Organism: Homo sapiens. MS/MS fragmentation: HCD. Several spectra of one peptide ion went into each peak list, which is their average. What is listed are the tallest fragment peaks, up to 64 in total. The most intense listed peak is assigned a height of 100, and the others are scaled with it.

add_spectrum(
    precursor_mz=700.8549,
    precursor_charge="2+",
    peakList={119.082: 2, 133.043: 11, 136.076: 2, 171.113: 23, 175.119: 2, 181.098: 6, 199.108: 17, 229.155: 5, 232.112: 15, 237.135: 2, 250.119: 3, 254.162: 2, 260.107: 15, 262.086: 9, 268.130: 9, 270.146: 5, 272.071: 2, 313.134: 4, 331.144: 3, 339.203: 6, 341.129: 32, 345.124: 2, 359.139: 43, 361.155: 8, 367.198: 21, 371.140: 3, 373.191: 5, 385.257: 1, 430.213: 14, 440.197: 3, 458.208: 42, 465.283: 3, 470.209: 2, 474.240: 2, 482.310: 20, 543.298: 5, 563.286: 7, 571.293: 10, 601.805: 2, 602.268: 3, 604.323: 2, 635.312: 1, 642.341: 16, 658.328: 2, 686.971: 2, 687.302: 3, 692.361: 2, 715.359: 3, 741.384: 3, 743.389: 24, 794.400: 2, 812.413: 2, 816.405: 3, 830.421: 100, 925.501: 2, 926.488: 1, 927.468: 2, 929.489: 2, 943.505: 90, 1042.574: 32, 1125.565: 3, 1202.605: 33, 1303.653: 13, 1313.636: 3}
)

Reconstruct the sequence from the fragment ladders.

Precursor (2+) at m/z 700.8549: neutral mass 1399.695 Da.

Starting from water plus a proton (19.018), the y series reads from the C-terminus:
y2 229.155: +210.137 = perhaps L/I + P (order unknown)
y3 385.257: +156.102 = R
y4 482.310: +97.053 = P
y? 642.341: +160.031 = perhaps C + G (order unknown)
y? 743.389: +101.048 = T
y? 830.421: +87.032 = S
y? 943.505: +113.084 = L/I
y? 1042.574: +99.069 = V
y? 1202.605: +160.031 = perhaps C + G (order unknown)
y? 1303.653: +101.048 = T
Delta (MH+ - last y): 97.05 = P

b ions: N-terminus first, starting mass one proton (1.007):
b2 199.108: +198.101 = perhaps P + T (order unknown)
b? 359.139: +160.031 = perhaps C + G (order unknown)
b? 458.208: +99.069 = V
b? 571.293: +113.085 = L/I
b? 658.328: +87.035 = S

These singly charged ions give only part of the sequence: PT[gap 160.031]VLST[gap 160.031]PR[gap 210.137]. Mass does not tell L from I, so L stands for either.

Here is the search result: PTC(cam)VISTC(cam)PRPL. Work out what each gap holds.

Gap 160.031 -> C(cam) (160.031)
Gap 160.031 -> C(cam) (160.031)
Gap 210.137 -> PL (210.137)
Total: 1399.695 Da calculated, 1399.695 Da from the precursor.

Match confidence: 0.99
Fragment annotation: imm(C(cam)) at 133.043, a2 at 171.113, b2-H2O at 181.098, b2 at 199.108, y2 at 229.155, int(C(cam)V-CO) at 232.112, int(PR) at 254.162, int(C(cam)V) at 260.107, int(TC(cam)) at 262.086, a3 at 331.144, b3-H2O at 341.129, b3 at 359.139, int(TC(cam)V) at 361.155, int(C(cam)VI) at 373.191, y3 at 385.257, a4 at 430.213, b4-H2O at 440.197, b4 at 458.208, y4-NH3 at 465.283, int(TC(cam)VI) at 474.240, y4 at 482.310, a5 at 543.298, b5 at 571.293, y10²⁺ at 601.805, b11²⁺ at 635.312, y5 at 642.341, b6 at 658.328, y6 at 743.389, y7-H2O at 812.413, y7 at 830.421, y8-H2O at 925.501, y8-H2O+i at 926.488, y8 at 943.505, y9 at 1042.574, y10 at 1202.605, y11 at 1303.653